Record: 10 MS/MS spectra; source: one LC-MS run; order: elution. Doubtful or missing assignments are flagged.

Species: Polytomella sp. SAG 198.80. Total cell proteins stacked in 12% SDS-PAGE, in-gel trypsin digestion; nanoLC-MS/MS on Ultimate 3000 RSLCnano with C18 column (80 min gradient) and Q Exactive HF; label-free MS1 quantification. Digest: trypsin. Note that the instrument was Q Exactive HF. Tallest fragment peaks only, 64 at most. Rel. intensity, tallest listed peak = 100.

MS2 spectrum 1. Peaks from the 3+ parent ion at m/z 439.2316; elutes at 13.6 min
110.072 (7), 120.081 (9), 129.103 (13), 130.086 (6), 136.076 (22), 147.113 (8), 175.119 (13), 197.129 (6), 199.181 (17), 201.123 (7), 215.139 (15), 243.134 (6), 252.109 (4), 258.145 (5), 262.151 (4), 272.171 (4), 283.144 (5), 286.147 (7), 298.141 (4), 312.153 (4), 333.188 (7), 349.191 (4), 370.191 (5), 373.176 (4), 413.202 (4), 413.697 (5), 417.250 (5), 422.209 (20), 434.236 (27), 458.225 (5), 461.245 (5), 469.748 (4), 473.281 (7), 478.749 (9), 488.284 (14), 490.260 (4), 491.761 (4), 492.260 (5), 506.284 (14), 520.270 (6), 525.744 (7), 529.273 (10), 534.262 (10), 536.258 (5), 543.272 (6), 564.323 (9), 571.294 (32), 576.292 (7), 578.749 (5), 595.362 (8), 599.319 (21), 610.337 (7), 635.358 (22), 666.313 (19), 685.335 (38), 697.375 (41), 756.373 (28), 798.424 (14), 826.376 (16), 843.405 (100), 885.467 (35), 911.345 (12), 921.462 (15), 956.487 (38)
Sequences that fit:
#1 AAVDASYAFNKR via the M+3 peak	almost certain
Chemical formula: C58H89N17O18
Theoretical neutral mass: 1311.6571 Da
Ion assignments: 120.081 is imm(F) | 136.076 is imm(Y) | 175.119 is y1 | 417.250 is y3 | 461.245 is int. AFNK | 469.748 is y8-H2O(2+) | 478.749 is y8(2+) | 536.258 is y9(2+) | 564.323 is y4 | 635.358 is y5 | 798.424 is y6 | 885.467 is y7 | 956.487 is y8

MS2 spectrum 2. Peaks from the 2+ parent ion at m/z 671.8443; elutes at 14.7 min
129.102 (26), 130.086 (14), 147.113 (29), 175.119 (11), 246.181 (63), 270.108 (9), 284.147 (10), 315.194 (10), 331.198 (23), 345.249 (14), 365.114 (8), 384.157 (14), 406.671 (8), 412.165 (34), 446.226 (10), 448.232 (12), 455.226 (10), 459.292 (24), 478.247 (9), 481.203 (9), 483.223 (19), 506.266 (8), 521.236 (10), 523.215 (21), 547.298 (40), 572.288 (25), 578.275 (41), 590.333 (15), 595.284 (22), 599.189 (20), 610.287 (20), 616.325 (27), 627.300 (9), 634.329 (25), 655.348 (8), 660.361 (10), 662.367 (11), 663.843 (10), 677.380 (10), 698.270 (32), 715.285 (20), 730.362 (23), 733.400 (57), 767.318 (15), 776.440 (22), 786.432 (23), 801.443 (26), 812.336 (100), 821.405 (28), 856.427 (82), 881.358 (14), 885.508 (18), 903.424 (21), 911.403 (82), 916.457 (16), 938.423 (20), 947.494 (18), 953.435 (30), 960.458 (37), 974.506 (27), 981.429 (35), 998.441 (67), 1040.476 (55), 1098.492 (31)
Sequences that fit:
#1 VSPVGHGVC(triox)NVVK	highly likely
Chemical formula: C56H95N17O19S
Theoretical neutral mass: 1341.6711 Da
Precursor mass error: +2.2 ppm
Ion assignments: 129.102 is y1-H2O | 130.086 is y1-NH3 | 147.113 is y1 | 246.181 is y2 | 345.249 is y3 | 365.114 is int. VC(triox)N | 448.232 is int. PVGHG | 459.292 is y4 | 547.298 is int. PVGHGV | 610.287 is y5 | 616.325 is b7-H2O | 634.329 is b7 | 733.400 is b8 | 960.458 is y9 | 998.441 is b10

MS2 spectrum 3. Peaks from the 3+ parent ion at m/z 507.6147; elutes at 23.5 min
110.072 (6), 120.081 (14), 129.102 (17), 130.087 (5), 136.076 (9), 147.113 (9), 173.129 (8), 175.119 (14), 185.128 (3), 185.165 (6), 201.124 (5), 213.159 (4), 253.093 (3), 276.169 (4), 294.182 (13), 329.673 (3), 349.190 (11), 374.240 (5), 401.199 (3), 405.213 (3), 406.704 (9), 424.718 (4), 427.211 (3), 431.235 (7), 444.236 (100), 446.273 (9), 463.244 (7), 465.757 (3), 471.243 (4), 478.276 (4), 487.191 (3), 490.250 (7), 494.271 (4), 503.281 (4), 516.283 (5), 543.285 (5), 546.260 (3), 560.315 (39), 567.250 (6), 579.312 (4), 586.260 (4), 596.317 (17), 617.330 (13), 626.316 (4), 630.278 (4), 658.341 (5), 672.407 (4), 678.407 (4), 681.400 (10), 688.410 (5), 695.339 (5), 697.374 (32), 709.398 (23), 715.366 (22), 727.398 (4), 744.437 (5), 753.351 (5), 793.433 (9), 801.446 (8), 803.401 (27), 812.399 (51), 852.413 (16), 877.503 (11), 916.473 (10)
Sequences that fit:
#1 FKVNTHDTLAVFK via the M+1 peak	highly likely
Chemical formula: C71H110N18O19
Theoretical neutral mass: 1518.8195 Da
Ion assignments: 110.072 is imm(H) | 120.081 is imm(F) | 129.102 is y1-H2O | 130.087 is y1-NH3 | 147.113 is y1 | 276.169 is b2 | 294.182 is y2 | 446.273 is y4-H2O | 465.757 is y8(2+) | 516.283 is y9(2+) | 678.407 is y6 | 727.398 is b6 | 793.433 is y7

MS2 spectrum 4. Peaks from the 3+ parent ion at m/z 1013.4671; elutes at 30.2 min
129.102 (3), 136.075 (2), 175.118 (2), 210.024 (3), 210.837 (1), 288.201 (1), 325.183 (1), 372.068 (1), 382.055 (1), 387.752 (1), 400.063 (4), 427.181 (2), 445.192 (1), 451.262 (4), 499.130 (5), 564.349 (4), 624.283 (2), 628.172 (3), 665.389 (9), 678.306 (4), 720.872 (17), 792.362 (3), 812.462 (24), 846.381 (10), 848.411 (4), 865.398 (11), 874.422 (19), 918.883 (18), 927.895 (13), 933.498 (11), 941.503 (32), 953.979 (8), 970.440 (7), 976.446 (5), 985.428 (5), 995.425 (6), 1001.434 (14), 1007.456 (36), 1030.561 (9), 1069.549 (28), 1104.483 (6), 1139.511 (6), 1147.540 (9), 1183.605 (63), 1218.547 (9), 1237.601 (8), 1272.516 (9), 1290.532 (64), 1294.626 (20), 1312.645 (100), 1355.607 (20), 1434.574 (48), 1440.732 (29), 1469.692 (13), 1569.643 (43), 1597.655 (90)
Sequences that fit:
#1 ESLDAAREESSDSGYKENQEFTLYIR via the M+1 peak	almost certain
Chemical formula: C129H197N35O50
Theoretical neutral mass: 3036.3949 Da
Ion assignments: 136.075 is imm(Y) | 175.118 is y1 | 288.201 is y2 | 427.181 is b4-H2O | 445.192 is b4 | 451.262 is y3 | 564.349 is y4 | 665.389 is y5 | 720.872 is y11(2+) | 812.462 is y6 | 874.422 is y14(2+) | 918.883 is b17-H2O(2+) | 927.895 is b17(2+) | 941.503 is y7 | 1001.434 is b9 | 1007.456 is parent-NH3(3+) | 1069.549 is y8 | 1104.483 is b20-H2O(2+) | 1139.511 is y19-NH3(2+) | 1183.605 is y9 | 1272.516 is b12-H2O | 1290.532 is b12 | 1294.626 is y10-H2O | 1312.645 is y10 | 1434.574 is b14 | 1440.732 is y11 | 1569.643 is a15 | 1597.655 is b15

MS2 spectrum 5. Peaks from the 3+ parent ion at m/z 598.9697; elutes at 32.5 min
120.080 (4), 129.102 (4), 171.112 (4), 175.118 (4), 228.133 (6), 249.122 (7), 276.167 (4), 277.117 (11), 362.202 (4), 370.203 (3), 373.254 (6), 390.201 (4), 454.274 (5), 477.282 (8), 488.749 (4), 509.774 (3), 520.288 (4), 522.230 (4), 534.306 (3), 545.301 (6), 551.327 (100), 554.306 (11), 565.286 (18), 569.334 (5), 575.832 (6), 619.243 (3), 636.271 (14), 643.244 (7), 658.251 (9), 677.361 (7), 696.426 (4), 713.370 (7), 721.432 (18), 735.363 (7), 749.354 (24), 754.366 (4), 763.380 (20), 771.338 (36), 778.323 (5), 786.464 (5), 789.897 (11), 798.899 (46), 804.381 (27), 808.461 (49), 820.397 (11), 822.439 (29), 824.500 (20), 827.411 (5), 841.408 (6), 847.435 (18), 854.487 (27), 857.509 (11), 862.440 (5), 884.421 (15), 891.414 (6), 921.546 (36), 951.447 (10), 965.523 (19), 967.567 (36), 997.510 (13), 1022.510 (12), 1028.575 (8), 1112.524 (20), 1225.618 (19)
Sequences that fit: no reliable match

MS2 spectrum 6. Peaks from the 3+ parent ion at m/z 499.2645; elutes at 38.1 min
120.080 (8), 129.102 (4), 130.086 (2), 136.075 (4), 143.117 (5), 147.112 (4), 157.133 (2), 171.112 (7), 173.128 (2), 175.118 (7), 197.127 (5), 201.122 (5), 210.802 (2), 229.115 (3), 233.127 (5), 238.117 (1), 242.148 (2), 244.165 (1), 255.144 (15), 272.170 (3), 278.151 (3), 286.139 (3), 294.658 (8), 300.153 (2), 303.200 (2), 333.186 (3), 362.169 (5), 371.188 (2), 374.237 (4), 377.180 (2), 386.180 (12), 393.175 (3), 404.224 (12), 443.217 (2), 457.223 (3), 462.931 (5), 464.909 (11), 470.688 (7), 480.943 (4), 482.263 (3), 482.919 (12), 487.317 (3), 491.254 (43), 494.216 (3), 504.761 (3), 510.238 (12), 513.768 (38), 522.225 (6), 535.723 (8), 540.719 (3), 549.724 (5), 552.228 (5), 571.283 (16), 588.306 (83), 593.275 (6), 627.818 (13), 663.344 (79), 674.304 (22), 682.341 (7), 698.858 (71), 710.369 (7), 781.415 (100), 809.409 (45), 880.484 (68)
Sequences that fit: not identified

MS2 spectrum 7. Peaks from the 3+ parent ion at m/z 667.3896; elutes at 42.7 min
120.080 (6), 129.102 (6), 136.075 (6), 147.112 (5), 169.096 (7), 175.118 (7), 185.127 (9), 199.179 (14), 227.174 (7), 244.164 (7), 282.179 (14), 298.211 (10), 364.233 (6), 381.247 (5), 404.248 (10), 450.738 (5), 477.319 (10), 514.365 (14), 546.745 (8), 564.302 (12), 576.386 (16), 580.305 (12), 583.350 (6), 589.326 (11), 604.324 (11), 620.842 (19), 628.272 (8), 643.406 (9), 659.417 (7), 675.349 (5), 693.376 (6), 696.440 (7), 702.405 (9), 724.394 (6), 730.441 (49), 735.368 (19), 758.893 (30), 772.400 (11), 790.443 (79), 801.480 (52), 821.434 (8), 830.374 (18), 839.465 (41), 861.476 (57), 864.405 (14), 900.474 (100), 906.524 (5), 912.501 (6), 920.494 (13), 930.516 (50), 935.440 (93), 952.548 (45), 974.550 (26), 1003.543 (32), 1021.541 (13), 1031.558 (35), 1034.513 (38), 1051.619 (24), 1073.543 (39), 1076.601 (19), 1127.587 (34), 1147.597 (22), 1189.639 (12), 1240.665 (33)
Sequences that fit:
#1 VKQQVLLSATEASEIILR via the M+2 peak	almost certain
Chemical formula: C88H156N24O28
Theoretical neutral mass: 1997.1521 Da
Ion assignments: 175.118 is y1 | 514.365 is y4 | 583.350 is b5 | 643.406 is y5 | 696.440 is b6 | 730.441 is y6 | 790.443 is b15-H2O(2+) | 801.480 is y7 | 912.501 is y8-H2O | 930.516 is y8 | 1031.558 is y9 | 1051.619 is b10-NH3 | 1189.639 is y11

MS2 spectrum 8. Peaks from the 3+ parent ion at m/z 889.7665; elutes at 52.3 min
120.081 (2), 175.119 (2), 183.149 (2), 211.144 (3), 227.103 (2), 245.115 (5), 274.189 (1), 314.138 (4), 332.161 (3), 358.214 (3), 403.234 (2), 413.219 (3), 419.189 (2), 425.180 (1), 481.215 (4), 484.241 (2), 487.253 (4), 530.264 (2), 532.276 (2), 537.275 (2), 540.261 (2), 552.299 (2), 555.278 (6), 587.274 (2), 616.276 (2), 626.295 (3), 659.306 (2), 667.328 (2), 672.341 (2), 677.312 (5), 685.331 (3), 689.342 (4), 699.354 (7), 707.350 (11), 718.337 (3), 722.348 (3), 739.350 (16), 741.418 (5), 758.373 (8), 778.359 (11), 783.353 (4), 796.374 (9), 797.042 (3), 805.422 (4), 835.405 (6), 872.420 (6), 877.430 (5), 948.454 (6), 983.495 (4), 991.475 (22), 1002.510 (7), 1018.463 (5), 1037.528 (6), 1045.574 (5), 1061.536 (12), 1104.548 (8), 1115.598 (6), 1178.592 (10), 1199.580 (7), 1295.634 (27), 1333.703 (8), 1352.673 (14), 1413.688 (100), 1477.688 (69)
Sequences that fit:
#1 VGDPLFEPFSVPEM(ox)INVTHAYMR via the M+2 peak	almost certain
Chemical formula: C121H181N29O35S2
Theoretical neutral mass: 2664.2716 Da
Ion assignments: 120.081 is imm(F) | 175.119 is y1 | 332.161 is int. PFS | 358.214 is int. PLF | 487.253 is int. PLFE | 540.261 is y4 | 626.295 is y10(2+) | 677.312 is y5 | 707.350 is y12-CH4SO(2+) | 739.350 is y12(2+) | 758.373 is b7 | 778.359 is y6 | 877.430 is y7 | 991.475 is y8 | 1002.510 is b9 | 1104.548 is y9 | 1413.688 is y12-CH4SO | 1477.688 is y12

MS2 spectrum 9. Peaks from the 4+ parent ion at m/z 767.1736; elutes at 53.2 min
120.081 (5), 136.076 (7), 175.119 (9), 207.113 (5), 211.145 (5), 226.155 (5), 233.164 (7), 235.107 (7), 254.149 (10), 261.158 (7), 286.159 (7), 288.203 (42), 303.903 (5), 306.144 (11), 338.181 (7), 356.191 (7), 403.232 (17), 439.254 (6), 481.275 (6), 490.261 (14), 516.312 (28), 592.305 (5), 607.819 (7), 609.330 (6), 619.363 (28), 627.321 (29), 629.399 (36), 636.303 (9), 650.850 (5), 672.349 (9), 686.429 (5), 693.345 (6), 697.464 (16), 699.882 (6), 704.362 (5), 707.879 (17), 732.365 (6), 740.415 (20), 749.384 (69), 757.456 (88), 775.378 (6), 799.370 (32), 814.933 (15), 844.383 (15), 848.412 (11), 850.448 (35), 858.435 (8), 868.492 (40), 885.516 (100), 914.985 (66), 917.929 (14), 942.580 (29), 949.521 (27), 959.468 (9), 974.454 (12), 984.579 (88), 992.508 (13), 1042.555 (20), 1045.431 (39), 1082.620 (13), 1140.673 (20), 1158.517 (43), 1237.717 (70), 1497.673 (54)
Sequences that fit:
#1 IASK(me)EEKELGDISTLAEPGVVQQLIDLR	less likely
#2 IASKE(me)EKELGDISTLAEPGVVQQLIDLR	less likely
#3 IASKEE(me)KELGDISTLAEPGVVQQLIDLR	less likely
#4 IASKEEKELGD(me)ISTLAEPGVVQQLIDLR	less likely
Positional isomers that this scan does not fully resolve.
Ion assignments for the first candidate: 175.119 is y1 | 254.149 is b3-H2O | 288.203 is y2 | 356.191 is int. VQQ | 403.232 is y3 | 481.275 is int. PGVVQ | 516.312 is y4 | 607.819 is b11(2+) | 619.363 is y11(2+) | 629.399 is y5 | 672.349 is b6 | 707.879 is b13(2+) | 749.384 is b14-H2O(2+) | 757.456 is y6 | 814.933 is b15(2+) | 850.448 is b16(2+) | 868.492 is y7-NH3 | 885.516 is y7 | 914.985 is b17(2+) | 984.579 is y8 | 1140.673 is y10 | 1237.717 is y11

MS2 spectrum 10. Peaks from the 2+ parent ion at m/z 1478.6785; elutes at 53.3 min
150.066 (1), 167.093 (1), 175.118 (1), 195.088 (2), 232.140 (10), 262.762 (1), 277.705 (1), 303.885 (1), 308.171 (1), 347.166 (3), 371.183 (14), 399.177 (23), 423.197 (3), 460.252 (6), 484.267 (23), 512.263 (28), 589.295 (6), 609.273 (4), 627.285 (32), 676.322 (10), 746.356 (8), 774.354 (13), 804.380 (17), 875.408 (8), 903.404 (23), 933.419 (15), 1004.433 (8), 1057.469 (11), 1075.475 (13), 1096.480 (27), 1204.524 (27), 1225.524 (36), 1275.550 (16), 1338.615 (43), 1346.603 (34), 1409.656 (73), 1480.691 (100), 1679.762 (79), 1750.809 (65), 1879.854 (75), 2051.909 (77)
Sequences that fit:
#1 GFGHIDFETAEAAQAALEYEQSELDGR via the M+2 peak	almost certain
Chemical formula: C128H188N34O47
Theoretical neutral mass: 2953.3366 Da
Ion assignments: 167.093 is int. GH-CO | 175.118 is y1 | 195.088 is int. GH | 232.140 is y2 | 308.171 is int. GHI | 347.166 is y3 | 371.183 is a4 | 399.177 is b4 | 423.197 is int. GHID | 460.252 is y4 | 484.267 is a5 | 512.263 is b5 | 589.295 is y5 | 609.273 is b6-H2O | 627.285 is b6 | 676.322 is y6 | 746.356 is a7 | 774.354 is b7 | 804.380 is y7 | 903.404 is b8 | 933.419 is y8 | 1004.433 is b9 | 1057.469 is b10-H2O | 1075.475 is b10 | 1096.480 is y9 | 1204.524 is b11 | 1225.524 is y10 | 1275.550 is b12 | 1338.615 is y11 | 1346.603 is b13 | 1409.656 is y12 | 1480.691 is y13 | 1679.762 is y15 | 1750.809 is y16 | 1879.854 is y17